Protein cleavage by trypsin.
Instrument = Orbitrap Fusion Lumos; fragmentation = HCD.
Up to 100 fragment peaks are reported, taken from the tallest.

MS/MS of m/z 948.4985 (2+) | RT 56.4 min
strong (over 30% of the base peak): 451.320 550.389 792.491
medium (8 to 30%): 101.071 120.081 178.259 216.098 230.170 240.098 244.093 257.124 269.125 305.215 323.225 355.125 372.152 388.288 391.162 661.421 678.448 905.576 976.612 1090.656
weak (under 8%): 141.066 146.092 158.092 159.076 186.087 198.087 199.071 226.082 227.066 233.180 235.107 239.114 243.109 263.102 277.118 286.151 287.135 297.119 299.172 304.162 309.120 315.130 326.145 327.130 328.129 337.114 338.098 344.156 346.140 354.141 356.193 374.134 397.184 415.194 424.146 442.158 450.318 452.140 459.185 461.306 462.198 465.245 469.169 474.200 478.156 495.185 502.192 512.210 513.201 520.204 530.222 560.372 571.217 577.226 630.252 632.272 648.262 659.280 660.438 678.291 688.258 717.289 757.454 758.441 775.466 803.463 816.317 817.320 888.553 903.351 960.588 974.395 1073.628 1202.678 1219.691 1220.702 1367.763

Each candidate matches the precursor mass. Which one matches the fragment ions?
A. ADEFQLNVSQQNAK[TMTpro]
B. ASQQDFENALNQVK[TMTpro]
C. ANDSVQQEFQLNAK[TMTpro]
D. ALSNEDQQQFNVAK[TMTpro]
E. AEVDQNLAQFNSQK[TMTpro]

B: ASQQDFENALNQVK[TMTpro]. Ion types: b and y; matched: 1 for A, 12 for B, 2 for C, 1 for D and 1 for E.

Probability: 0.99
Marked peaks:
101.071: imm. Q
120.081: imm. F
141.066: b2-H2O
158.092: int. NA-CO
159.076: b2
186.087: int. NA
198.087: int. SQ-H2O
216.098: int. SQ
235.107: int. DF-CO
243.109: int. NQ
244.093: int. QD
257.124: int. QQ
263.102: int. DF
269.125: b3-H2O
277.118: int. FE
287.135: b3
297.119: int. ENA-H2O
299.172: int. NAL
305.215: cleaved tag
315.130: int. ENA
326.145: int. SQQ-H2O
344.156: int. SQQ
356.193: int. LNQ
372.152: int. QQD
391.162: int. QDF
397.184: b4-H2O
415.194: b4
451.320: y1
459.185: int. SQQD
462.198: int. FENA
512.210: b5-H2O
520.204: int. QDFE
530.222: b5
550.389: y2
659.280: b6-H2O
660.438: y3-H2O
661.421: y3-NH3
678.448: y3
775.466: y4-NH3
792.491: y4
888.553: y5-NH3
903.351: b8-NH3
905.576: y5
974.395: b9-NH3
976.612: y6
1073.628: y7-NH3
1090.656: y7
1202.678: y8-NH3
1219.691: y8
1220.702: y8 13C